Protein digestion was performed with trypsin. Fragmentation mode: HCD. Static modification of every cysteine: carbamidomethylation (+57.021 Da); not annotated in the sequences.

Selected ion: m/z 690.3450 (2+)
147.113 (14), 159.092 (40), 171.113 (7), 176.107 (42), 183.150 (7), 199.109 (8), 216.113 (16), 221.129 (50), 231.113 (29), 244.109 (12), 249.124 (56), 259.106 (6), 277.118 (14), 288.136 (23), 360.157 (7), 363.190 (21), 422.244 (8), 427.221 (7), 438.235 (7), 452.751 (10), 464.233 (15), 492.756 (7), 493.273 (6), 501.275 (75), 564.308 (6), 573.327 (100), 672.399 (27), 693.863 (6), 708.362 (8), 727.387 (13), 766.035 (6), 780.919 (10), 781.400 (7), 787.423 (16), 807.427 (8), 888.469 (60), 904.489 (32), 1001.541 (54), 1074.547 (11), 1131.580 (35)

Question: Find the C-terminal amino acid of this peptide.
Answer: K, lysine.

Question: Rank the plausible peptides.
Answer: FTGWTDVPLSEK (firm)

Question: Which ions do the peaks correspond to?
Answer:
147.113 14 y1
159.092 40 immonium W
171.113 7 unknown
176.107 42 unknown
183.150 7 unknown
199.109 8 unknown
216.113 16 int GW-CO
221.129 50 a2
231.113 29 b2-H2O
244.109 12 int GW
249.124 56 b2
259.106 6 unknown
277.118 14 unknown
288.136 23 b3-H2O
360.157 7 unknown
363.190 21 y3
422.244 8 unknown
427.221 7 int PLSE
438.235 7 unknown
452.751 10 unknown
464.233 15 unknown
492.756 7 unknown
493.273 6 unknown
501.275 75 unknown
564.308 6 unknown
573.327 100 y5
672.399 27 y6
693.863 6 unknown
708.362 8 unknown
727.387 13 unknown
766.035 6 unknown
780.919 10 unknown
781.400 7 unknown
787.423 16 y7
807.427 8 unknown
888.469 60 y8
904.489 32 unknown
1001.541 54 unknown
1074.547 11 y9
1131.580 35 y10

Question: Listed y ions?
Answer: y1, y3, y5, y6, y7, y8, y9 and y10.

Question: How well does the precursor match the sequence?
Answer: The calculated m/z is 690.3457, so the error is -1.0 ppm.

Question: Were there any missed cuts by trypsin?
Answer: Zero.

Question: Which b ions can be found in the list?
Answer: b2.